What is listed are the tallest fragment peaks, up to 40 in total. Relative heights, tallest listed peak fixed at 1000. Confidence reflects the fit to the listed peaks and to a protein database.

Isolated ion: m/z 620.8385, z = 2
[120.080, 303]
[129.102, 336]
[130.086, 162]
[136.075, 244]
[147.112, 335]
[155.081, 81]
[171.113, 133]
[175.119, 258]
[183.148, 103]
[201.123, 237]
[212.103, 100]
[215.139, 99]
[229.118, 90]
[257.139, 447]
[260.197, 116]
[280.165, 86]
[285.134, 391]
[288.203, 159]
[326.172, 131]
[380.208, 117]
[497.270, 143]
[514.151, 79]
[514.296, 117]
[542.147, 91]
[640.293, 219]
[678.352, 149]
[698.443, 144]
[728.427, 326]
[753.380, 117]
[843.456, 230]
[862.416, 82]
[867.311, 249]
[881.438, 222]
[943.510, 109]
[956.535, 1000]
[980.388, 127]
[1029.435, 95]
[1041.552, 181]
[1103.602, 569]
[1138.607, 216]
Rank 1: HFLDTIPELR
P(correct): 99%
Precursor error: +1.0 ppm
Share of listed intensity explained: 53%
Protein match: Mannose-6-phosphate isomerase (g.47479, A0A1B6FT62)
Protein positions: 150-159
Neutral mass: 1239.662 Da
Residues the ladder does not order: T5-I6, P7-E8
Explained peaks:
[120.080, 303] immonium F
[129.102, 336] unassigned
[130.086, 162] unassigned
[136.075, 244] unassigned
[147.112, 335] unassigned
[155.081, 81] unassigned
[171.113, 133] unassigned
[175.119, 258] y(1)
[183.148, 103] unassigned
[201.123, 237] internal-LD-CO
[212.103, 100] unassigned
[215.139, 99] internal-TI
[229.118, 90] internal-LD
[257.139, 447] a(2)
[260.197, 116] unassigned
[280.165, 86] unassigned
[285.134, 391] b(2)
[288.203, 159] y(2)
[326.172, 131] unassigned
[380.208, 117] b(3)-H2O
[497.270, 143] y(4)-NH3
[514.151, 79] unassigned
[514.296, 117] y(4)
[542.147, 91] unassigned
[640.293, 219] unassigned
[678.352, 149] unassigned
[698.443, 144] unassigned
[728.427, 326] y(6)
[753.380, 117] unassigned
[843.456, 230] y(7)
[862.416, 82] unassigned
[867.311, 249] unassigned
[881.438, 222] unassigned
[943.510, 109] unassigned
[956.535, 1000] y(8)
[980.388, 127] unassigned
[1029.435, 95] unassigned
[1041.552, 181] unassigned
[1103.602, 569] y(9)
[1138.607, 216] unassigned

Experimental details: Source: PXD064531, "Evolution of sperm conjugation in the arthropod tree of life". Recorded for this sample: organism: Cuerna striata; material: spermatostyles (pooled from several males); extract: SDS-PAGE gel slice, in-gel tryptic digest; fraction: gel slice 4. The protease used was trypsin. Instrument | Orbitrap Fusion Lumos.